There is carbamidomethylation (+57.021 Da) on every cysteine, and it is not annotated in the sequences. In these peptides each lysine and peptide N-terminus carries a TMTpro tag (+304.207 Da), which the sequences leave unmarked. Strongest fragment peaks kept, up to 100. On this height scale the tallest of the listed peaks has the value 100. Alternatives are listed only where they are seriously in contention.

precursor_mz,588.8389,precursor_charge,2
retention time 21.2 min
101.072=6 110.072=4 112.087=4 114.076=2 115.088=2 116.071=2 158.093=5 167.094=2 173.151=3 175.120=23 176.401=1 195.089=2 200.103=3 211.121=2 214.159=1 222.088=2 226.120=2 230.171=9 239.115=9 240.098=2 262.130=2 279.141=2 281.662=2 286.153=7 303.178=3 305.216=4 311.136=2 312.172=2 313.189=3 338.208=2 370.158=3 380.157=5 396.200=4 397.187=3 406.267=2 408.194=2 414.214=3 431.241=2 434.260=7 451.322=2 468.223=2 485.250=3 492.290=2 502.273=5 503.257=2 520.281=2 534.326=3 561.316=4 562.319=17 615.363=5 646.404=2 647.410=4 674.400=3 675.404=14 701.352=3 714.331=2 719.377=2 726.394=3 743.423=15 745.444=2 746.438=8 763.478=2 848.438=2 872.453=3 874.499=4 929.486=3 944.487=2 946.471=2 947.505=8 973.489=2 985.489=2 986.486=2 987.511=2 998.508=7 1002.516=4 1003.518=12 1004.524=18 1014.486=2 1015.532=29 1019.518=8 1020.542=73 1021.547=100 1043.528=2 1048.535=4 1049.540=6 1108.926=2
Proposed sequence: EQLAQQR - 99%
Modifications: only the fixed ones
Elemental formula: C43[13C]7H86N14[15N]2O16
Calculated mass: 1175.6583 Da
Mass error: +4.2 ppm
Bonds covered: 6 of 6
Neutral mass: 1175.663 Da
Stretches of unproven order: none
Identified fragments: [(175.120, "y1"), (562.319, "b2"), (743.423, "y6"), (675.404, "b3"), (746.438, "b4"), (434.260, "b1"), (286.153, "y2-NH3"), (101.072, "immonium Q"), (158.093, "y1-NH3"), (502.273, "y4"), (615.363, "y5"), (874.499, "b5"), (647.410, "a3"), (112.087, "immonium R-NH3"), (305.216, "cleaved tag"), (303.178, "y2"), (726.394, "y6-NH3"), (485.250, "y4-NH3"), (313.189, "int(QLA)"), (534.326, "a2"), (414.214, "y3-NH3"), (431.241, "y3"), (406.267, "a1")]

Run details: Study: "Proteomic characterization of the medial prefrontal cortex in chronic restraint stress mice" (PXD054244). Origin (species): Mus musculus. Recorded for this sample: material: medial prefrontal cortex. The digestion used trypsin. Instrument of acquisition: Orbitrap Fusion Lumos.